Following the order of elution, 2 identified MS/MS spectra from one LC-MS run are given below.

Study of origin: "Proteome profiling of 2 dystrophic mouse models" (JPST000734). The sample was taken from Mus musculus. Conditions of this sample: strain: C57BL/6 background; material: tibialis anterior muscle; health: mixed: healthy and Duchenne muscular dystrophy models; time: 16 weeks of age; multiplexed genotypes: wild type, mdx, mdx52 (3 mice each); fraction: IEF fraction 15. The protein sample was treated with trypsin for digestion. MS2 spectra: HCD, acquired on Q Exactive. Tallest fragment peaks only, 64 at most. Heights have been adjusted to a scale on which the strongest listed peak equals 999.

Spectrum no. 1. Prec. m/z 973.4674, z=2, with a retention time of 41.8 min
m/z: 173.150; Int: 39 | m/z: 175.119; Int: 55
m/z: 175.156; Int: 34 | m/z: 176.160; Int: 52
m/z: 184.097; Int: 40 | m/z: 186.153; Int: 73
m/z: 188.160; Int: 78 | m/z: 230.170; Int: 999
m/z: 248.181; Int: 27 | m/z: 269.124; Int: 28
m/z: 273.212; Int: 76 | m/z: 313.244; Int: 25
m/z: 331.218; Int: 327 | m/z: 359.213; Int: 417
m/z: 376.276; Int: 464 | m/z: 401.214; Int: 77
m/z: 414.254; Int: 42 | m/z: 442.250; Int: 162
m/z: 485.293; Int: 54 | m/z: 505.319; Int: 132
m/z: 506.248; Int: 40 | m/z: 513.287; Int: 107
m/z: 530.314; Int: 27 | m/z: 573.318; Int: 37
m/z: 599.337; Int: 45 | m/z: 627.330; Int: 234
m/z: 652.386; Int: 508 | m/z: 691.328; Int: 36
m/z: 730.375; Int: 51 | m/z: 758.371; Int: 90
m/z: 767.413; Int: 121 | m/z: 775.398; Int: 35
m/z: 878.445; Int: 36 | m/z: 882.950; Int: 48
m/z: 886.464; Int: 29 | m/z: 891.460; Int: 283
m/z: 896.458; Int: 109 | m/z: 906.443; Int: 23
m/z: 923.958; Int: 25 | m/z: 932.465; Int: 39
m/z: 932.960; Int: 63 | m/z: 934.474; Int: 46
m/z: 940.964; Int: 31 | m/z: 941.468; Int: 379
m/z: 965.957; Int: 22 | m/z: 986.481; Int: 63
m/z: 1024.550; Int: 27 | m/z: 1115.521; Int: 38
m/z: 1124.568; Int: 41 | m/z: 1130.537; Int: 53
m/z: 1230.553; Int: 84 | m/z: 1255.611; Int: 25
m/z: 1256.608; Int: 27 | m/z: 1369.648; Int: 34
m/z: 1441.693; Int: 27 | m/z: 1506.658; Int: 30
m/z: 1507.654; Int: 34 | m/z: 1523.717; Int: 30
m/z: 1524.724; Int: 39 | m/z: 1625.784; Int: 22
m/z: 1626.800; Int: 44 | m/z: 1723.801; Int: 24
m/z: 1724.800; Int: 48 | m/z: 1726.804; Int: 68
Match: [TMT6plex]-EM[Oxidation]ANMK[Succinyl]EDFEK[TMT6plex] (85%)
PTMs: a TMT 6/10/11-plex tag on the N-terminus, oxidation on M2, succinylation on K6 and a TMT 6/10/11-plex tag on K11; Chemical formula: C77[13C]8H134N16[15N]2O29S2; Calculated mass: 1944.9215 Da; Error: -0.6 ppm; Bond coverage: 10 of 10; Species: Mus musculus; Precursor neutral mass: 1944.920 Da
Matched peaks:
230.170,intact tag
331.218,a1
359.213,b1
376.276,y1
442.250,b2-CH4SO
505.319,y2
506.248,b2
513.287,b3-CH4SO
627.330,b4-CH4SO
652.386,y3
691.328,b4
758.371,b5-CH4SO
767.413,y4
878.445,y5-H2O
896.458,y5
941.468,prec-CH4SO^2+
986.481,b6-CH4SO
1115.521,b7-CH4SO
1124.568,y6
1230.553,b8-CH4SO
1255.611,y7
1256.608,y7 iso1
1369.648,y8
1506.658,b10-CH4SO
1507.654,b10-CH4SO iso1
1523.717,y10-CH4SO
1524.724,y10-CH4SO iso1

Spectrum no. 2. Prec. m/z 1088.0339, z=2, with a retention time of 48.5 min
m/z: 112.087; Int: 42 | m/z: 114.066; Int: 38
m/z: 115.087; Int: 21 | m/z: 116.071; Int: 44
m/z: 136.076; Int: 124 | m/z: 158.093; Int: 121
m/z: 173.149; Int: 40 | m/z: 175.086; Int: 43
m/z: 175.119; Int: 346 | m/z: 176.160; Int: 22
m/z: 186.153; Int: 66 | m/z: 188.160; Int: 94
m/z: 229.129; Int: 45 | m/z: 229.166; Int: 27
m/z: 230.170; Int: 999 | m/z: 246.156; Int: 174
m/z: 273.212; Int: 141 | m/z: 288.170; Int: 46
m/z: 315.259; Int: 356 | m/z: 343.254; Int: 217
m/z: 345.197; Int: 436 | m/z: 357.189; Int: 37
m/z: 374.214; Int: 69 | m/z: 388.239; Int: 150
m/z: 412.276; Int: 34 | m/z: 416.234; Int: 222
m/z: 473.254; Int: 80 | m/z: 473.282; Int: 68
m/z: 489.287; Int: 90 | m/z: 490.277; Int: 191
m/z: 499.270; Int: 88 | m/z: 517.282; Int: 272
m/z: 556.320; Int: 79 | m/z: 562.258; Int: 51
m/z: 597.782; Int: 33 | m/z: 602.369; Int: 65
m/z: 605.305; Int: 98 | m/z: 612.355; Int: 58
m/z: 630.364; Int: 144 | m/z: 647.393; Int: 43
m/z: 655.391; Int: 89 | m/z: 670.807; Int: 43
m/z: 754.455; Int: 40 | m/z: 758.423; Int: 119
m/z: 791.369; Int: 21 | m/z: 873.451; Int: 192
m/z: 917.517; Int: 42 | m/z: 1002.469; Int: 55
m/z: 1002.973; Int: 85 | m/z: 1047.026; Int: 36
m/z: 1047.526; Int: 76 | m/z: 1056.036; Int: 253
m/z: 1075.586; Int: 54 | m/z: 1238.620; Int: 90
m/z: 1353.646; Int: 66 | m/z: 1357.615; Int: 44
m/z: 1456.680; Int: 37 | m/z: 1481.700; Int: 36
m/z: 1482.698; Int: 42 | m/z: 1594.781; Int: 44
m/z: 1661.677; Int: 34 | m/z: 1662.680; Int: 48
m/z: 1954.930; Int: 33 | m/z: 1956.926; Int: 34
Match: [TMT6plex]-DATLQDM[Dioxidation]GTYVVM[Oxidation]VGAAR (90%)
PTMs: a TMT 6/10/11-plex tag on the N-terminus, dioxidation on M7 and oxidation on M13; Chemical formula: C88[13C]4H152N23[15N]O32S2; Calculated mass: 2174.0550 Da; Error: -0.8 ppm; Bond coverage: 12 of 17; Species: Mus musculus; Precursor neutral mass: 2174.053 Da
Matched peaks:
112.087,imm. R-NH3
136.076,imm. Y
158.093,y1-NH3
175.119,y1
229.129,y2-NH3
230.170,intact tag
246.156,y2
345.197,b1
357.189,y4-NH3
374.214,y4
388.239,a2
416.234,b2
473.282,y5
489.287,a3
499.270,b3-H2O
517.282,b3
556.320,y6-CH4SO
602.369,a4
612.355,b4-H2O
630.364,b4
655.391,y7-CH4SO
754.455,y8-CH4SO
758.423,b5
873.451,b6
917.517,y9-CH4SO
1056.036,prec-CH4SO^2+
1075.586,y11-CH4SO
1238.620,y12-CH4SO
1353.646,y13-CH4SO
1357.615,b10
1456.680,b11
1481.700,y14-CH4SO
1482.698,y14-CH4SO iso1
1594.781,y15-CH4SO